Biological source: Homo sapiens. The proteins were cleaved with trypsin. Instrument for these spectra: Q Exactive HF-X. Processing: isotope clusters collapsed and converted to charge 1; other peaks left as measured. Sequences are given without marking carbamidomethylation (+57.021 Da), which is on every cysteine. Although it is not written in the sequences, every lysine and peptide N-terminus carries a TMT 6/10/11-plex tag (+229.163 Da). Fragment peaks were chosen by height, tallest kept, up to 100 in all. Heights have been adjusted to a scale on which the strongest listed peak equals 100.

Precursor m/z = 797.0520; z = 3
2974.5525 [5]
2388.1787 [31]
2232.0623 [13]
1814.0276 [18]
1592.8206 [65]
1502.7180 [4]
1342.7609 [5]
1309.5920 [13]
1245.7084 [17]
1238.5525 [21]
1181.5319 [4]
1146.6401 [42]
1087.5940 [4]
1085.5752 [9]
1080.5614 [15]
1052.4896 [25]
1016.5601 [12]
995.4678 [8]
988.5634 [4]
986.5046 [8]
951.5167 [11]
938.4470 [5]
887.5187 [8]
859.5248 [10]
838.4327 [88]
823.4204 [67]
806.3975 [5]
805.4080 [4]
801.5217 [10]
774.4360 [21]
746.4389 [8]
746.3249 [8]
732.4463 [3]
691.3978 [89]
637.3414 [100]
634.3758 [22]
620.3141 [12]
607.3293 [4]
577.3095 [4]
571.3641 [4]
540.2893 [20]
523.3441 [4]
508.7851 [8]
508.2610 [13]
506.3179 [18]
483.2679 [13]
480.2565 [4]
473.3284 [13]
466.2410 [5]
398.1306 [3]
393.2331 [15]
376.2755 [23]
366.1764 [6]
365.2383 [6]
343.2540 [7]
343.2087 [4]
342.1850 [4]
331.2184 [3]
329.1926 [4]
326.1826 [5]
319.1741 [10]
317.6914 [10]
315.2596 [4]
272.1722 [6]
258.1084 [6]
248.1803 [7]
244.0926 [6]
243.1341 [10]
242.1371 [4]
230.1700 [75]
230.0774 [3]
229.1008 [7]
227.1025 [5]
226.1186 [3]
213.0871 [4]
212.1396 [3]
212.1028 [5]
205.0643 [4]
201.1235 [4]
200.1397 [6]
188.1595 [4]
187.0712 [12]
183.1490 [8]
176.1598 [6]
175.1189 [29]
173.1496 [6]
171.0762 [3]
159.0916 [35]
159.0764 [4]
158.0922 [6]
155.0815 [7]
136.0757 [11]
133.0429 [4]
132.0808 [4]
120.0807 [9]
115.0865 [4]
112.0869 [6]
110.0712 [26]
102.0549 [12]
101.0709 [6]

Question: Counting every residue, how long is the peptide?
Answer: Residues: 21.

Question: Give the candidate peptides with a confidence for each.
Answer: YLQGM[Oxidation]LEAGEGGDWPGPGGPR (0.99)

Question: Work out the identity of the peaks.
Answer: 101.0709: imm Q, 102.0549: imm E, 112.0869: imm R-17, 136.0757: imm Y, 155.0815: int PG, 158.0922: y1-17, 159.0764: int GE-28, 159.0916: imm W, 175.1189: y1, 187.0712: int GE, 205.0643: int GM[Oxidation], 212.1028: int GPG, 230.0774: int GGD, 230.1700: tag ion, 242.1371: y5^2+, 243.1341: int LE, 244.0926: int GEG, 258.1084: int EAG, 272.1722: y2, 319.1741: y7^2+, 329.1926: y3, 365.2383: a1, 366.1764: int PGPGG, 393.2331: b1, 466.2410: y5-17, 483.2679: y5, 506.3179: b2, 540.2893: y6, 620.3141: y7-17, 634.3758: b3, 637.3414: y7, 691.3978: b4, 774.4360: b5-64, 806.3975: y8-17, 823.4204: y8, 838.4327: b5, 887.5187: b6-64, 938.4470: y9, 951.5167: b6, 995.4678: y10, 1016.5601: b7-64, 1052.4896: y11, 1080.5614: b7, 1087.5940: b8-64, 1181.5319: y12, 1238.5525: y13, 1309.5920: y14

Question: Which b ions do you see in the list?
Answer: b1, b2, b3, b4, b5, b6 and b7.

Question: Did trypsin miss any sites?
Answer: None.

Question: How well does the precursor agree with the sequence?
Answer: The calculated m/z comes out at 797.0530, for an error of -1.2 ppm.